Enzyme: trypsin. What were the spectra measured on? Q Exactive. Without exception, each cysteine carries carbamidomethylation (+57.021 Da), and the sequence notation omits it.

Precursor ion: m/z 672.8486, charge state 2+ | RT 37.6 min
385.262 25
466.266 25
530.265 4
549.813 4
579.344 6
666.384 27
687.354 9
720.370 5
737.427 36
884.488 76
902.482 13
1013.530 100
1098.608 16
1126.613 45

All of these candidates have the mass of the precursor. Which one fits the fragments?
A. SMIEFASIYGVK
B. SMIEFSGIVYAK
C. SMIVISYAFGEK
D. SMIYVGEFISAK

A - SMIEFASIYGVK. In terms of matched b and y ions, the counts are 6 for A, 4 for B, 2 for C and 2 for D.

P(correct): 0.99
Marked peaks: 1013.530 y(9), 884.488 y(8), 1126.613 y(10), 666.384 y(6), 466.266 y(4), 579.344 y(5)